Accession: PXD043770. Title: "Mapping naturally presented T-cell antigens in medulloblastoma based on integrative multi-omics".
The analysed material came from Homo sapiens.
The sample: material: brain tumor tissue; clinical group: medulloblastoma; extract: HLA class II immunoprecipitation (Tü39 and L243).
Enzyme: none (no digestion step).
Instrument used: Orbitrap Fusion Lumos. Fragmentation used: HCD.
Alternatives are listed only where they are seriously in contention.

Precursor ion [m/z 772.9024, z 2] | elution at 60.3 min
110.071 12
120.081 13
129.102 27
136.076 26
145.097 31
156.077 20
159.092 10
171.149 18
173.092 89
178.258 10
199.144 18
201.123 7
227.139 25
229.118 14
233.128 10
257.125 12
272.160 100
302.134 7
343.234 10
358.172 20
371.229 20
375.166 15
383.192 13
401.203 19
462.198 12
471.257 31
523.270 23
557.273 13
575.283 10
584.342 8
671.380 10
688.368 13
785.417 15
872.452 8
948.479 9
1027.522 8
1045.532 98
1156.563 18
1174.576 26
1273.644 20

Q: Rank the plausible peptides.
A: TAVVEPYNSILTTH
Conf.: near certain, 99%

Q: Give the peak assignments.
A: 156.077 y1, 257.125 y2, 358.172 y3, 471.257 y4, 584.342 y5, 671.380 y6, 785.417 y7, 948.479 y8, 1045.532 y9, 523.270 y9^2, 1174.576 y10, 1273.644 y11, 173.092 b2, 272.160 b3, 371.229 b4, 1027.522 y9-H2O, 1156.563 y10-H2O, 145.097 a2, 343.234 a4, 171.149 int. VV-CO, 199.144 int. VV, 201.123 int. SI, 229.118 int. VE, 375.166 int. PYN, 462.198 int. PYNS, 575.283 int. PYNSI, 688.368 int. PYNSIL, 110.071 H immonium, 136.076 Y immonium

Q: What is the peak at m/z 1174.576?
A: The ion y10 gives the peak at m/z 1174.576; it corresponds to the last 10 residues (EPYNSILTTH), charge 1+.